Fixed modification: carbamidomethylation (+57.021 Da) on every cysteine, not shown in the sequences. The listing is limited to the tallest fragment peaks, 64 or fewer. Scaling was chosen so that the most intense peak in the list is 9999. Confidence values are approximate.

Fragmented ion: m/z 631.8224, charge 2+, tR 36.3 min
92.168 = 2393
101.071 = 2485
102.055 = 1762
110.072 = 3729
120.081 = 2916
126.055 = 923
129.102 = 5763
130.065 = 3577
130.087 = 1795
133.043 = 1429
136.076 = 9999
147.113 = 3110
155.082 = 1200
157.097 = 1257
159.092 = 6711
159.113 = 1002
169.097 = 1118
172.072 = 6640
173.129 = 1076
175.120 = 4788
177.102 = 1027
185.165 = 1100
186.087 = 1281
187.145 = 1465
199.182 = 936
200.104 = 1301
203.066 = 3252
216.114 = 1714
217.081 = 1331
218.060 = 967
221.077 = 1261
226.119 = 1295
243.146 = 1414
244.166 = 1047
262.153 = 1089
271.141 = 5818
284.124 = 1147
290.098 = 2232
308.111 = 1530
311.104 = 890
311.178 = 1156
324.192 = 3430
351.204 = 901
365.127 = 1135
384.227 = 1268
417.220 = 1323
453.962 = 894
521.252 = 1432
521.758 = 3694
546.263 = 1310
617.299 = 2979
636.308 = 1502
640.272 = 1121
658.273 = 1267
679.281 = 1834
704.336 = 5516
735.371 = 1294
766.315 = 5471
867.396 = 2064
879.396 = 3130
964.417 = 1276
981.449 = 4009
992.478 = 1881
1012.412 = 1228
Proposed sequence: GNVLLSSGEACR
Estimated confidence: 0.90
Could also be: none close
PTMs: only the fixed ones | Molecular formula: C50H87N17O19S | Calculated monoisotopic mass: 1261.6085 Da | Intensity explained: 24% | Cleavages seen: 6 of 11 | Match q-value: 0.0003 | Observed mass: 1261.630 Da | Order taken from the database: G1-N2, S7-C11
Assignments:
mz,ion
102.055,immonium E
133.043,immonium C(cam)
172.072,b2
175.120,y1
243.146,a3
271.141,b3
384.227,b4
679.281,y6
766.315,y7
879.396,y8
992.478,y9

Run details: The sample derives from Mus musculus. The sample: material: brain tryptic digest; dose: 100 ng peptide injected. Enzyme used for proteolysis: trypsin. Peptides were fragmented with HCD and the spectra were recorded on Q Exactive.